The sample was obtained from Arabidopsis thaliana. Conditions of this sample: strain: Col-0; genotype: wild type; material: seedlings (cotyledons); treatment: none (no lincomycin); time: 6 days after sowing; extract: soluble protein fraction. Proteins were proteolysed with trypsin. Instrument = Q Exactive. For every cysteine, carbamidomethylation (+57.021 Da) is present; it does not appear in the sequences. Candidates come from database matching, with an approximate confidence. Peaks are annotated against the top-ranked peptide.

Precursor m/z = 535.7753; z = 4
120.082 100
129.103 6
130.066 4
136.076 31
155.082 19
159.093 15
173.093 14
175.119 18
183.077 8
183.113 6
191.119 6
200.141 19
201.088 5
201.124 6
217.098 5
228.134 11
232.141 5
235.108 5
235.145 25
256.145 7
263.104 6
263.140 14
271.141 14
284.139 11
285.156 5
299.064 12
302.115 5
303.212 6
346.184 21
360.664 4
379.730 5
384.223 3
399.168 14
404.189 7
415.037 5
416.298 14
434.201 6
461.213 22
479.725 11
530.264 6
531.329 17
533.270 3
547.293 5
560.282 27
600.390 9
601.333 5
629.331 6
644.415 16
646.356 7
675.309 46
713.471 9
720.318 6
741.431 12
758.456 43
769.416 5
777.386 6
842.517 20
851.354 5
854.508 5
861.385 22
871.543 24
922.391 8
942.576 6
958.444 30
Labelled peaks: y1 (175.119), y2 (303.212), y3 (416.298), y4 (531.329), y5 (644.415), y6 (758.456), y6++ (379.730), y7 (871.543), y8 (942.576), b2 (201.088), y3-NH3++ (200.141), y6-NH3 (741.431), y7-NH3 (854.508), b2-H2O (183.077), a2 (173.093), imm F (120.082)
Candidate sequences: {"EAFDFRPGM(ox)MAINLDLKR": "55%", "EAFDFRPGMM(ox)AINLDLKR": "40%"}
The site of the modification is ambiguous.
Protein: S-adenosylmethionine synthase 3 (METK3, Q9SJL8)
Protein's organism: Arabidopsis thaliana
Observed mass: 2139.072 Da